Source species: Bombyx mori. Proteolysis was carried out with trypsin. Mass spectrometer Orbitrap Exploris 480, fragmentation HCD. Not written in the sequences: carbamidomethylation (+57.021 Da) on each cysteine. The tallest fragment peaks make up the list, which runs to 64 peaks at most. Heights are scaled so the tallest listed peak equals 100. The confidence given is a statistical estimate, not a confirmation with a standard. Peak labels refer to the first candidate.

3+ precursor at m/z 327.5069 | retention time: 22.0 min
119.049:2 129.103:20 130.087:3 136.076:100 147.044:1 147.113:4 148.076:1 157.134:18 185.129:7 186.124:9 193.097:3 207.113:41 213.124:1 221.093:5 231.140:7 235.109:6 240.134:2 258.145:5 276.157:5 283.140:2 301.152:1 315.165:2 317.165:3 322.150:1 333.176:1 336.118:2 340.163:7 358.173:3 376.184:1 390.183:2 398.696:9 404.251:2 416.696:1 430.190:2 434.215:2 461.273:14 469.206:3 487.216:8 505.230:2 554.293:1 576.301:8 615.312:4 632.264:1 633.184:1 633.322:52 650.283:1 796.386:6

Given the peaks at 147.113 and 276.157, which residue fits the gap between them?
Gap 129.044: glutamate (E), residue mass 129.043.

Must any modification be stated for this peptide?
No, there is none to report.

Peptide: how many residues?
9 residues.

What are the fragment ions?
147.113 = y1 +K, 276.157 = y2 +E, 404.251 = y3 +K, 461.273 = y4 +G, 231.140 = y4^2, 576.301 = y5 +D, 633.322 = y6 +G, 317.165 = y6^2, 796.386 = y7 +Y, 398.696 = y7^2, 434.215 = y8^2 +A, 185.129 = b2 +LA, 129.103 = y1-H2O, 130.087 = y1-NH3, 258.145 = y2-H2O, 615.312 = y6-H2O, 390.183 = y7-NH3^2, 157.134 = a2, 186.124 = GK internal, 193.097 = YG-CO internal, 207.113 = AY-CO internal, 221.093 = YG internal, 235.109 = AY internal, 301.152 = DGK internal, 315.165 = GKE internal, 336.118 = YGD internal, 358.173 = GDGK internal, 136.076 = immonium Y

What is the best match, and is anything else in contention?
LAYGDGKEK 99%

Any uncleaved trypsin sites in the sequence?
missed=1; after K7.